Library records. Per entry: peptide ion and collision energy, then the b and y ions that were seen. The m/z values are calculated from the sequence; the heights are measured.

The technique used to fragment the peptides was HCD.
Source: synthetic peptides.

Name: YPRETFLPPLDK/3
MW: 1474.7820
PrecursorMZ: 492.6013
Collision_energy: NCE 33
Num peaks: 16
147.113 12 y1
236.642 2 y4^2+
262.140 13 y2
285.168 37 y5^2+
324.161 2 b5^2+
375.224 5 y3
397.695 1 b6^2+
417.224 2 b3
472.277 42 y4
546.267 2 b4
569.329 100 y5
647.315 13 b5
656.867 8 y11^2+
682.413 4 y6
794.383 55 b6
907.467 16 b7

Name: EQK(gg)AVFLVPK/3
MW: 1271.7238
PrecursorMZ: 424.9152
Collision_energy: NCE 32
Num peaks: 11
147.113 10 y1
244.166 100 y2
258.108 2 b2
302.197 3 y5^2+
343.234 17 y3
456.318 10 y4
500.246 2 b3
571.283 2 b4
603.386 16 y5
670.352 2 b5
702.455 2 y6

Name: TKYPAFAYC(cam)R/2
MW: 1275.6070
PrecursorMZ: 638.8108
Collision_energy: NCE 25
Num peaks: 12
230.150 43 b2
393.213 46 b3
442.708 9 y7^2+
498.213 2 y3
524.239 26 y8^2+
569.250 4 y4
588.287 3 y9^2+
708.372 1 b6
716.318 5 y5
787.356 5 y6
884.408 100 y7
1047.472 41 y8

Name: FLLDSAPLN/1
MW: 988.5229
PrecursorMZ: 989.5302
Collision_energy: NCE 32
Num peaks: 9
133.061 3 y1
246.145 13 y2
261.160 21 b2
343.198 100 y3
374.244 5 b3
414.235 15 y4
489.271 6 b4
576.303 3 b5
647.340 4 b6

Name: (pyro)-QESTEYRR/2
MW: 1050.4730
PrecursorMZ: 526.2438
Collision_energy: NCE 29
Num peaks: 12
175.119 72 y1
241.082 19 b2
312.167 7 y4^2+
328.114 13 b3
331.220 4 y2
362.690 10 y5^2+
406.206 100 y6^2+
429.162 15 b4
494.283 21 y3
558.204 9 b5
623.326 3 y4
877.369 25 b7

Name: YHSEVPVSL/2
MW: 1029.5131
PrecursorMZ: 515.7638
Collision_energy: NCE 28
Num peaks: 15
110.071 1 immonium H
132.102 28 y1
219.134 100 y2
301.130 18 b2
318.202 1 y3
357.166 25 b6^2+
388.162 4 b3
406.701 2 b7^2+
415.255 14 y4
450.217 6 b8^2+
517.204 13 b4
616.273 73 b5
713.325 12 b6
812.394 29 b7
899.426 6 b8